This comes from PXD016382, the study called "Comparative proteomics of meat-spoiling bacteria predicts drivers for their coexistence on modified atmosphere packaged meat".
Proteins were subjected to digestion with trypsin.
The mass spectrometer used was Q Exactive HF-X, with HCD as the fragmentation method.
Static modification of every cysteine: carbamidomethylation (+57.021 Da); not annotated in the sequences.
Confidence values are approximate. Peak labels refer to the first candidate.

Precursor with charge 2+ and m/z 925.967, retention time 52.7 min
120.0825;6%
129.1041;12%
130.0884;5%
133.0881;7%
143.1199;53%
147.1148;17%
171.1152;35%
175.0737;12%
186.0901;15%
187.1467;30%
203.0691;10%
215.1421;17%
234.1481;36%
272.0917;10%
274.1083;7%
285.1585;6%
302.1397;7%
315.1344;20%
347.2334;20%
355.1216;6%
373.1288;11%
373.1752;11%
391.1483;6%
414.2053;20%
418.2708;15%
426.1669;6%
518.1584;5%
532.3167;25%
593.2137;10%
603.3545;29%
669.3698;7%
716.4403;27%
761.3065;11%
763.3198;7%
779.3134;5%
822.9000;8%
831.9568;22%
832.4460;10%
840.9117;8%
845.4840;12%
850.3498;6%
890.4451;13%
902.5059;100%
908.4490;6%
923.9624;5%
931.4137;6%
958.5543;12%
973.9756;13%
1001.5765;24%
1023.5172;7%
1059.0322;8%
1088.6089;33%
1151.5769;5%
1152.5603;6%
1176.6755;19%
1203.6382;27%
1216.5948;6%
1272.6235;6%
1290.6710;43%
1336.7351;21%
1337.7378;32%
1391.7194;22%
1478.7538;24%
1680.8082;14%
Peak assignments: y1-H2O = 129.10, y1-NH3 = 130.09, a2 = 143.12, y1 = 147.11, b2 = 171.12, SS internal = 175.07, AN internal = 186.09, N(deam)S internal = 203.07, y2 = 234.15, VN(deam)S internal = 302.14, y3 = 347.23, b4 = 373.18, N(deam)SST internal = 391.15, y4 = 418.27, y5 = 532.32, y6 = 603.35, y7 = 716.44, b8 = 763.32, y17++ = 840.91, y8 = 845.48, b9 = 850.35, y18++ = 890.45, y9 = 902.51, b10-H2O = 931.41, y10 = 1001.58, y11 = 1088.61, y12 = 1203.64, y13 = 1290.67, y14 = 1391.72, y15 = 1478.75, y17 = 1680.81
Sequence: AVN(deam)SSTSDSVGELANALSK
Reliability: moderate, 80%